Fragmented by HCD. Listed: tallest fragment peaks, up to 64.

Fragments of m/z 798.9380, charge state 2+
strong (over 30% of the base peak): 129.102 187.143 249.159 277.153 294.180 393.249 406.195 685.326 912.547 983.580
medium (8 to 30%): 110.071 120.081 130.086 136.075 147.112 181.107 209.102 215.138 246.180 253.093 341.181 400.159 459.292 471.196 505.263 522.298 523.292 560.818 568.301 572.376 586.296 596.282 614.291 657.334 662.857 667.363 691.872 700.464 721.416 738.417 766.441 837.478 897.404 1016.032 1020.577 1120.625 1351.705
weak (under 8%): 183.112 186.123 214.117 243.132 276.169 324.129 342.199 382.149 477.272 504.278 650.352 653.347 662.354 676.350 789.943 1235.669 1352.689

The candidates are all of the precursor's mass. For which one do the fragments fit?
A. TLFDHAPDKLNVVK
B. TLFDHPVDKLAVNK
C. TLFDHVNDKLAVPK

It is A, TLFDHAPDKLNVVK.

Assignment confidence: 99%
Explained peaks: 912.547 [y8]; 187.143 [a2]; 685.326 [b6]; 983.580 [y9]; 129.102 [y1-H2O]; 147.112 [y1]; 215.138 [b2]; 614.291 [b5]; 700.464 [y6]; 209.102 [internal HA]; 586.296 [a5]; 246.180 [y2]; 657.334 [a6]; 459.292 [y4]; 110.071 [imm(H)]; 120.081 [imm(F)]; 596.282 [b5-H2O]; 400.159 [internal FDH]; 130.086 [y1-NH3]; 471.196 [internal FDHA]; 897.404 [b8]; 691.872 [y12^2+]; 572.376 [y5]; 253.093 [internal DH]; 181.107 [internal HA-CO]; 1351.705 [b12]; 341.181 [internal PDK]; 324.129 [internal DHA]; 1235.669 [y11]; 676.350 [b12^2+]; 214.117 [internal NV]; 186.123 [internal NV-CO]